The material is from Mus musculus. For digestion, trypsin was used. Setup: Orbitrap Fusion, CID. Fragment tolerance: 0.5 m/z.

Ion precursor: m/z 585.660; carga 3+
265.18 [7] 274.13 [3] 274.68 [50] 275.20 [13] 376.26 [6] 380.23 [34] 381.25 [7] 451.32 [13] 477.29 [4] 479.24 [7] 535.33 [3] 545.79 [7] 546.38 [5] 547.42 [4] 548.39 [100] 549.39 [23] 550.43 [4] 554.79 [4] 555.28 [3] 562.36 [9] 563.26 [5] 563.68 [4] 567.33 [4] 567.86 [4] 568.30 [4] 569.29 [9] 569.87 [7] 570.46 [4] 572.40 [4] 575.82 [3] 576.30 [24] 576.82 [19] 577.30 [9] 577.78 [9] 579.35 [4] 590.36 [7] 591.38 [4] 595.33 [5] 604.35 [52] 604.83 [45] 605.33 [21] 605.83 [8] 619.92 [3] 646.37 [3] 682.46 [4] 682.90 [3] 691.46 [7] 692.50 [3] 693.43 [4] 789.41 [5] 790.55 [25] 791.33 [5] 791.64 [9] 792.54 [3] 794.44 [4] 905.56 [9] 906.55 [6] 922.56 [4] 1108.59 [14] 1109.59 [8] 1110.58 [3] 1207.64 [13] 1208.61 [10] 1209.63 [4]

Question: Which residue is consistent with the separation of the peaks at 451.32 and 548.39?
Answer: Measured gap 97.07 versus residue mass 97.05: a match to proline (P).

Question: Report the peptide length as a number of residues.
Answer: Number of residues: 14.

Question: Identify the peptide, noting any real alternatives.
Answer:
  LIYATSSLDSGVPK(itraq8) [99%]

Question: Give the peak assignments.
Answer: {"y2++": 274.68, "y1": 451.32, "y2": 548.39, "y2 isotope": 549.39, "b11++": 554.79, "b5": 562.36, "b12-H2O++": 595.33, "b12++": 604.35, "b11": 1108.59, "b11 isotope": 1109.59, "b12": 1207.64, "b12 isotope": 1208.61}

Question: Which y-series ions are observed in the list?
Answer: y1 and y2.

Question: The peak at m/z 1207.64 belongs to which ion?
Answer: m/z: 1207.64 | Ion: b12 | Description: the first 12 residues (LIYATSSLDSGV), charge 1+

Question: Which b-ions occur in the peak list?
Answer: b5, b11 and b12.